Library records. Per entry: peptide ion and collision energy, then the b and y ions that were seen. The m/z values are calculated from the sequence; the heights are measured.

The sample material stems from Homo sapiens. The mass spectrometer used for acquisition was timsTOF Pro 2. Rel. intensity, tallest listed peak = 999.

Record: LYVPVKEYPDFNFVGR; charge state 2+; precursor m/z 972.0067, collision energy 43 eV
1) [277.155,999] b2
2) [376.223,464] b3
3) [473.276,803] b4
4) [572.344,446] b5
5) [592.320,606] y5
6) [739.389,999] y6
7) [829.482,642] b7
8) [951.468,642] y8
9) [992.545,642] b8
10) [1114.532,464] y9
11) [1243.574,910] y10
12) [1371.669,250] y11
13) [1567.790,482] y13

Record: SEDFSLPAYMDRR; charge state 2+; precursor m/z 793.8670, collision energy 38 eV
1) [331.220,999] y2
2) [332.109,778] b3
3) [566.209,504] b5
4) [577.287,97] y4
5) [740.351,380] y5
6) [776.346,380] b7
7) [847.383,97] b8
8) [908.441,469] y7
9) [1108.557,88] y9
10) [1256.514,88] b11

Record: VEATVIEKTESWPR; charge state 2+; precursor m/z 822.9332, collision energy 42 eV
1) [300.155,847] b3
2) [401.203,999] b4
3) [458.251,542] y3
4) [500.271,914] b5
5) [545.283,796] y4
6) [674.326,847] y5
7) [775.373,660] y6
8) [903.468,186] y7
9) [971.541,169] b9
10) [1032.511,694] y8
11) [1145.595,203] y9

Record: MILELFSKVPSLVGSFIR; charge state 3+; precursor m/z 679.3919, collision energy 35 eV
1) [218.139,179] y3(2+)
2) [245.132,270] b2
3) [358.216,128] b3
4) [435.271,174] y3
5) [481.773,284] b8(2+)
6) [487.258,133] b4
7) [488.285,614] y9(2+)
8) [522.303,69] y4
9) [579.325,110] y5
10) [600.343,179] b5
11) [601.866,358] y11(2+)
12) [645.382,170] y12(2+)
13) [678.393,238] y6
14) [718.917,202] y13(2+)
15) [747.411,64] b6
16) [775.459,142] y14(2+)
17) [791.477,247] y7
18) [801.452,115] b15(2+)
19) [834.443,160] b7
20) [839.980,284] y15(2+)
21) [878.509,160] y8
22) [896.522,238] y16(2+)
23) [962.538,312] b8
24) [975.562,999] y9
25) [1061.606,124] b9
26) [1074.631,156] y10
27) [1202.726,110] y11
28) [1245.691,46] b11
29) [1289.758,183] y12

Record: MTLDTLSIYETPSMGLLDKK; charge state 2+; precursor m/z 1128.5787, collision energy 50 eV
1) [390.235,387] y3
2) [461.206,838] b4
3) [562.254,709] b5
4) [675.338,660] b6
5) [762.370,161] b7
6) [875.454,451] b8
7) [988.550,387] y9
8) [1089.597,999] y10
9) [1218.640,210] y11
10) [1381.703,338] y12
11) [1494.787,161] y13
12) [1581.819,660] y14

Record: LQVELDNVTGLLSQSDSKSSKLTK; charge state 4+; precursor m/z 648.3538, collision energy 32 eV
1) [242.150,446] b2
2) [341.218,414] b3
3) [361.245,266] y3
4) [470.261,372] b4
5) [540.798,584] y10(2+)
6) [576.372,106] y5
7) [583.345,414] b5
8) [604.828,266] y11(2+)
9) [648.344,351] y12(2+)
10) [663.404,457] y6
11) [698.372,213] b6
12) [704.886,393] y13(2+)
13) [761.428,287] y14(2+)
14) [789.938,999] y15(2+)
15) [812.415,425] b7
16) [840.462,266] y16(2+)
17) [878.531,521] y8
18) [889.997,659] y17(2+)
19) [911.483,117] b8
20) [993.557,468] y9
21) [1004.531,425] y19(2+)
22) [1012.531,106] b9
23) [1051.534,106] b20(2+)
24) [1061.073,244] y20(2+)
25) [1080.589,404] y10
26) [1295.680,234] y12

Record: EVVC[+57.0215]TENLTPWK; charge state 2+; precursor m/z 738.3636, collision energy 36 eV
1) [229.118,558] b2
2) [333.192,426] y2
3) [430.245,764] y3
4) [531.293,999] y4
5) [644.377,147] y5
6) [718.308,162] b6
7) [758.420,485] y6
8) [887.462,646] y7
9) [988.510,514] y8
10) [1046.482,147] b9
11) [1148.541,867] y9
12) [1247.609,147] y10